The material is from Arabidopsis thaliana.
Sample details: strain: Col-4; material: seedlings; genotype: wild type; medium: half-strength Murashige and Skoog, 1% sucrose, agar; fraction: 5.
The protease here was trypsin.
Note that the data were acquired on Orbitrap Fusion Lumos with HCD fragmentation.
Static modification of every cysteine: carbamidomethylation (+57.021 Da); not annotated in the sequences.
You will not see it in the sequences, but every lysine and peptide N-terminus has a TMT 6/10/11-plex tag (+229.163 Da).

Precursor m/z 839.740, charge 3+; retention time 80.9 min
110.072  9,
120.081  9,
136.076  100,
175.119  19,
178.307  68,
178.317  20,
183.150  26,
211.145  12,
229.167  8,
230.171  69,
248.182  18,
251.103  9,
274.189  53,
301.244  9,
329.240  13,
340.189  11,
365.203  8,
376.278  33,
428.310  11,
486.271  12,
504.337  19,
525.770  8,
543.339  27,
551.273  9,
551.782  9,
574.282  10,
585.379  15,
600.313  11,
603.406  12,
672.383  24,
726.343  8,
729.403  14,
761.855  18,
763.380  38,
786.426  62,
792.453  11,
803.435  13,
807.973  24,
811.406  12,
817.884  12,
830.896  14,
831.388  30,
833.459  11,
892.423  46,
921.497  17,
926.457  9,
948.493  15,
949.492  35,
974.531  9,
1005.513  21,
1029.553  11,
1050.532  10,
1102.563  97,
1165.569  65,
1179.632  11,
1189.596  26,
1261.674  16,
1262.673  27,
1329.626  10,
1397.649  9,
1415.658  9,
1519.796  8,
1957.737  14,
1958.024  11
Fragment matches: 175.119 y1 +R | 274.189 y2 +V | 486.271 y4 +PD | 600.313 y5 +N | 763.380 y6 +Y | 892.423 y7 +E | 1005.513 y8 +I | 1102.563 y9 +P | 551.782 y9++ | 1189.596 y10 +S | 329.240 b1 +V | 428.310 b2 +V | 543.339 b3 +N[Deamidated] | 672.383 b4 +E | 729.403 b5 +G | 786.426 b6 +G | 949.492 b7 +Y | 1050.532 b8 +T | 1165.569 b9 +D | 1415.658 b11 +YS | 1397.649 b11-H2O | 301.244 a1 | 921.497 a7 | 183.150 internal PI-CO | 211.145 internal PI | 251.103 internal YS | 340.189 internal PIE | 136.076 Y immonium | 230.171 whole tag
What it could be:
  VVN[Deamidated]EGGYTDYSPIEYNPDVR 0.99
Modified residues: deamidation on N3; Elemental formula: C109[13C]4H166N25[15N]O39; Theoretical neutral mass: 2516.1910 Da; Matched intensity: 61%; Cleavages seen: 18 of 19; Observed mass: 2516.198 Da